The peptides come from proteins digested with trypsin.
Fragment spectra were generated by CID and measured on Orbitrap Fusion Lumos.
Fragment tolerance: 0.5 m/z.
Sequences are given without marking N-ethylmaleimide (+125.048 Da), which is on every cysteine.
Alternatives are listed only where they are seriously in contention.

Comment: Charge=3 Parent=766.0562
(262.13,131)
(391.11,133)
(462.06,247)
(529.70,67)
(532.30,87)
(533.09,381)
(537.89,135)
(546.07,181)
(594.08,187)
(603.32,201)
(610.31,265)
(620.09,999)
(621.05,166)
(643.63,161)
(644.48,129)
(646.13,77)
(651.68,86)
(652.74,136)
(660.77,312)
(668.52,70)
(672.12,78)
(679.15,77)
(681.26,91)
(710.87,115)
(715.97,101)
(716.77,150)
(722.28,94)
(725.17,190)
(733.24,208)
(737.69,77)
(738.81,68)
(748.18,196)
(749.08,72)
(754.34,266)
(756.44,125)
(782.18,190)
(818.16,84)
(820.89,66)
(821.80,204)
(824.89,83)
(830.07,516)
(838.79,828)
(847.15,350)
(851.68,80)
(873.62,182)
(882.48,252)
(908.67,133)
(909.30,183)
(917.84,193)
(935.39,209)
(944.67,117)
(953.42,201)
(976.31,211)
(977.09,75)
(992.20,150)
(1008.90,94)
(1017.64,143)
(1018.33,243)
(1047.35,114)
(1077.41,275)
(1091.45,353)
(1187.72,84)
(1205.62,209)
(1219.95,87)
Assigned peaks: 620.09 (y6); 838.79 (b15^2); 830.07 (b15-H2O^2); 533.09 (y5); 1091.45 (b10); 847.15 (y8); 660.77 (b12^2); 1077.41 (y10); 610.31 (b11^2); 882.48 (b16^2); 462.06 (y4); 1018.33 (b19^2 or y19-H2O^2); 976.31 (y9); 935.39 (b8); 733.24 (y7); 953.42 (b18^2); 603.32 (y11^2); 917.84 (b17^2); 782.18 (b14^2); 725.17 (b13^2); 594.08 (b5 or y11-H2O^2); 546.07 (b10^2); 621.05 (y6 iso1); 652.74 (y12^2); 391.11 (y3); 262.13 (y2); 1008.90 (b19-H2O^2); 681.26 (y13^2); 651.68 (b12-H2O^2); 851.68 (y16^2); 672.12 (y13-H2O^2); 737.69 (y14^2)
First choice: LEHTINNLGVQTENLSAAESR
Chance of being right: 99%
Other candidates: n/a
Chemical formula: C95H158N30O36
Calculated mass: 2295.1455 Da
Bonds covered: 14 of 20
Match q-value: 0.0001